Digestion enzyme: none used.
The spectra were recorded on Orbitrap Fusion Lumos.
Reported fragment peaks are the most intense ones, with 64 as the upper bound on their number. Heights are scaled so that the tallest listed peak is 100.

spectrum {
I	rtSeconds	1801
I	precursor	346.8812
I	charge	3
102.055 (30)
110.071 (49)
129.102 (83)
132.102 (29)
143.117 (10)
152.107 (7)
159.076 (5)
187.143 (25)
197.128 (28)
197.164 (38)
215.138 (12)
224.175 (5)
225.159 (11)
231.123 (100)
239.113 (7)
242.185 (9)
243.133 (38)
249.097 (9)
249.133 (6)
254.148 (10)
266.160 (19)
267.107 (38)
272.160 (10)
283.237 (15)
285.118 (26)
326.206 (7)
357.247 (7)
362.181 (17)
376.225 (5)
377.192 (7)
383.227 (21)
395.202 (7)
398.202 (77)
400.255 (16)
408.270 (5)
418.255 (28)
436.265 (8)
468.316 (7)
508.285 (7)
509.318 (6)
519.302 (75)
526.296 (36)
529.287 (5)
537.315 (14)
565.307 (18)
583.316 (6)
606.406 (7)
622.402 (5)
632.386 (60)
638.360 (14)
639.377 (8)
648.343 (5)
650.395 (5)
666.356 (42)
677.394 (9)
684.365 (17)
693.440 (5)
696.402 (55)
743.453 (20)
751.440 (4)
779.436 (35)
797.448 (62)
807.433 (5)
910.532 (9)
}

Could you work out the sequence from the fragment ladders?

Converting the precursor at m/z 346.8812 (3+) to neutral mass gives 1037.622 Da.

y series, reading in from the C-terminus, initial value water plus a proton (19.018):
y1 132.102: +113.084 = L/I
y3 398.202: +266.100 = tentatively E + H, order unknown
y4 526.296: +128.094 = K
y5 639.377: +113.081 = L/I
y6 696.402: +57.025 = G
y7 797.448: +101.046 = T
y8 910.532: +113.084 = L/I
From the final y ion to the whole peptide (MH+): 128.10 = K

Series: b; read from: N-terminus; start: a proton (1.007):
b2 242.185: +241.178 = tentatively K + L/I, order unknown
b4 400.255: +158.070 = tentatively A + S, or G + T, order unknown

What the steps support is KLTGLK{266.100}L; they leave the rest open. L is written for L/I.

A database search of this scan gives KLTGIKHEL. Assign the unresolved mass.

HE accounts for the 266.100 gap (calc. 266.102).
Its calculated mass is 1037.623 Da, and the precursor gives 1037.622.

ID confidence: 0.99
Peak assignments: E immonium 102.055; H immonium 110.071; y1 132.102; b2-H2O 224.175; b2-NH3 225.159; b2 242.185; y2-H2O 243.133; LTG-H2O internal 254.148; LTG internal 272.160; b3-NH3 326.206; KHE-H2O internal 377.192; b4-NH3 383.227; KHE internal 395.202; y3 398.202; b4 400.255; GIKH internal 436.265; y4-H2O 508.285; y4 526.296; y5 639.377; y6 696.402; y7-H2O 779.436; y7 797.448; y8 910.532